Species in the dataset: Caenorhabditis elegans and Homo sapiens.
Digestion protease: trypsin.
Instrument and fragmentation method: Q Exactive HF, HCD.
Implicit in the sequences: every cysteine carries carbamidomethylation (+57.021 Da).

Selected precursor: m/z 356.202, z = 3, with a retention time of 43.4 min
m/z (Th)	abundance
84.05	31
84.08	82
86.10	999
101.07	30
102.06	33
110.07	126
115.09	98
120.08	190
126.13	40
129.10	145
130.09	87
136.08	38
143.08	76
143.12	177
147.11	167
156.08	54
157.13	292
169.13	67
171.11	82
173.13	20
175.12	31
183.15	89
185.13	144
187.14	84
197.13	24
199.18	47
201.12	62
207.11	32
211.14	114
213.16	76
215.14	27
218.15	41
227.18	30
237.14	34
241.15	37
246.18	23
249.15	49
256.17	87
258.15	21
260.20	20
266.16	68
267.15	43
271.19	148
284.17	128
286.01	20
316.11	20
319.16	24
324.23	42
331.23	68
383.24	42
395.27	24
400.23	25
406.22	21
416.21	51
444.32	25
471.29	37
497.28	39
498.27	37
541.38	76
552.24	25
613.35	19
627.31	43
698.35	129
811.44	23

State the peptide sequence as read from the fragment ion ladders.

The neutral mass calculated from the precursor m/z 356.202 and charge 3+ is 1065.584 Da.

y series, C-terminal residue first, counted from water plus a proton (19.018):
y1 147.11: +128.09 = K
y2 284.17: +137.06 = H
y3 383.24: +99.07 = V
y4 498.27: +115.03 = D
y5 627.31: +129.04 = E
y6 698.35: +71.04 = A
y7 811.44: +113.09 = L/I
Gap between the last y ion and the whole peptide (MH+): 255.15 = tentatively R + V, order unknown

b series, N-terminal end first, starting from the mass of a proton (1.007):
b2 185.13: +184.12 = tentatively A + L/I, order unknown
b3 256.17: +71.04 = A

Sequence with mass gaps: (184.12 Da)ALAEDVHK. Mass does not tell L from I, so L stands for either.

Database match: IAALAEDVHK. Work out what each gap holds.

Gap 184.12 -> IA (184.121)
Calculated mass 1065.582 Da; observed 1065.584 Da.

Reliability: high, 99%
Fragment matches:
| m/z | ion |
|---|---|
| 84.05 | imm(E-H2O) |
| 84.08 | imm(K-NH3) |
| 86.10 | imm(L/I) |
| 102.06 | imm(E) |
| 110.07 | imm(H) |
| 115.09 | AA-CO internal |
| 129.10 | y1-H2O |
| 130.09 | y1-NH3 |
| 143.08 | AA internal |
| 147.11 | y1 |
| 157.13 | a2 |
| 185.13 | b2 |
| 237.14 | VH internal |
| 256.17 | b3 |
| 266.16 | y2-H2O |
| 267.15 | y2-NH3 |
| 284.17 | y2 |
| 316.11 | AED internal |
| 383.24 | y3 |
| 406.22 | y7++ |
| 498.27 | y4 |
| 627.31 | y5 |
| 698.35 | y6 |
| 811.44 | y7 |